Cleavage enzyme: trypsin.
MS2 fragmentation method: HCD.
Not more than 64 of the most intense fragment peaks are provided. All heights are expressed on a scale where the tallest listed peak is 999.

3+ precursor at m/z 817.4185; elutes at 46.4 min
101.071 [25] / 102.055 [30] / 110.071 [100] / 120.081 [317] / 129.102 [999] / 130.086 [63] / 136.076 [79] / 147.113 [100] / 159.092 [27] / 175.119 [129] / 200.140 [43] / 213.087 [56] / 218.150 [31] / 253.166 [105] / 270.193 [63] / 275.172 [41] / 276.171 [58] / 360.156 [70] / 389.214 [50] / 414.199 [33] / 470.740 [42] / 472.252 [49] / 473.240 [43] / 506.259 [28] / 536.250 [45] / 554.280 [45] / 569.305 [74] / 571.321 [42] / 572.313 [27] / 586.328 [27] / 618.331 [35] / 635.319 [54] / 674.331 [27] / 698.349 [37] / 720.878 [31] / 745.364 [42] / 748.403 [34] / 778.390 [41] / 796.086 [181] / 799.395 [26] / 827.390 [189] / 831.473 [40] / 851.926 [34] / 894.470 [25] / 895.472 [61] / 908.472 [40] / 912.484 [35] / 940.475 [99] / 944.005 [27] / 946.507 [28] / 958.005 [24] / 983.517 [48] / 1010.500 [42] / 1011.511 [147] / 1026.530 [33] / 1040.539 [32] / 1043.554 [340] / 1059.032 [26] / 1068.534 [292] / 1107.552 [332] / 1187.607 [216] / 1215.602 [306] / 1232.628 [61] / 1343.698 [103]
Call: IRPSDEELAGFKPDFIVM[Oxidation]NGAK, 0.99
Formula: C109H172N28O34S | Calculated mass: 2449.2311 Da | Error: +1.0 ppm | Bond coverage: 18 of 21 | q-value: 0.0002 | Neutral mass: 2449.234 Da | Specificity: one end was not made by the enzyme | Order taken from the database: I1-R2, P3-D5
Annotated peaks:
m/z 102.055: E immonium
m/z 120.081: F immonium
m/z 129.102: y1-H2O
m/z 130.086: y1-NH3
m/z 147.113: y1
m/z 175.119: b3-H2O++
m/z 200.140: y2-H2O
m/z 213.087: int. PD
m/z 218.150: y2
m/z 253.166: b2-NH3
m/z 270.193: b2
m/z 275.172: y3
m/z 276.171: int. FK
m/z 360.156: int. PDF
m/z 389.214: y4
m/z 414.199: b7++
m/z 470.740: b8++
m/z 472.252: y5-CH4SO
m/z 473.240: int. PDFI
m/z 506.259: b9++
m/z 536.250: y5
m/z 554.280: y10++
m/z 569.305: b5
m/z 571.321: y6-CH4SO
m/z 572.313: int. PDFIV
m/z 586.328: y11-CH4SO++
m/z 618.331: y11++
m/z 635.319: y6
m/z 698.349: b6
m/z 720.878: b13++
m/z 748.403: y7
m/z 778.390: b14++
m/z 796.086: parent-CH4SO+++
m/z 799.395: a7
m/z 827.390: b7
m/z 831.473: y8-CH4SO
m/z 851.926: b15++
m/z 895.472: y8
m/z 908.472: b16++
m/z 912.484: a8
m/z 940.475: b8
m/z 946.507: y9-CH4SO
m/z 958.005: b17++
m/z 983.517: a9
m/z 1010.500: y9
m/z 1011.511: b9
m/z 1040.539: a10
m/z 1043.554: y10-CH4SO
m/z 1068.534: b10
m/z 1107.552: y10
m/z 1187.607: a11
m/z 1215.602: b11
m/z 1343.698: b12